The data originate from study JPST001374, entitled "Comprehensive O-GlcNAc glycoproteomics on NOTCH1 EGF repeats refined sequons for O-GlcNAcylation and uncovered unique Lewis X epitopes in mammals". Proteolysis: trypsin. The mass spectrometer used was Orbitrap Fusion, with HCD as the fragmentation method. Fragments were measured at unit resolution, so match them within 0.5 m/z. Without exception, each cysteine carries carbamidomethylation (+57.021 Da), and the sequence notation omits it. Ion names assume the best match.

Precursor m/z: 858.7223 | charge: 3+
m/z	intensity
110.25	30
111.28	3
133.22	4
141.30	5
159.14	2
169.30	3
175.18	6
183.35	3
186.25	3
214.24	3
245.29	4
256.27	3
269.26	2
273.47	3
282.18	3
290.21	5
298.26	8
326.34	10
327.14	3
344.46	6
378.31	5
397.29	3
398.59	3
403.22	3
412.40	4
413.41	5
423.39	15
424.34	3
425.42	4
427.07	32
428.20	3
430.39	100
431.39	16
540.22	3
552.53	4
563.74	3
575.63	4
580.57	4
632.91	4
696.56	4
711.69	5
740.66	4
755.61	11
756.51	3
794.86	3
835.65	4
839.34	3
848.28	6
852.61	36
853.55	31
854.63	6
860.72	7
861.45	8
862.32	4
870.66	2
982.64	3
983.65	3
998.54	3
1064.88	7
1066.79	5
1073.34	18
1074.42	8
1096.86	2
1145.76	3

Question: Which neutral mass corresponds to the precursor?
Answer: 2573.145 Da, which is the difference m/z − 1.00728 multiplied by 3.

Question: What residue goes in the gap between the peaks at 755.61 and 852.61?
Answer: The distance between the peaks is 97.00, which fits the residue mass of proline (P), 97.05.

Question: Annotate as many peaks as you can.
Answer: 175.18 (y1), 430.39 (y4), 755.61 (y7), 852.61 (y8), 427.07 (y8(2+)), 632.91 (y11(2+)), 1066.79 (y18(2+)), 159.14 (b2), 344.46 (b4), 580.57 (b6), 982.64 (b9), 1073.34 (b19(2+)), 245.29 (y2-17), 412.40 (y4-18), 269.26 (b3-18), 326.34 (b4-18), 425.42 (b5-18), 110.25 (imm H), 431.39 (y4+i), 756.51 (y7+i)

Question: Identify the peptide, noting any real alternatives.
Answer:
* GTQGVHCEINVDDCHPPLDPASR (0.99)

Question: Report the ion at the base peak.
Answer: That peak, m/z 430.39, is y4: the last 4 residues (PASR), charge 1+.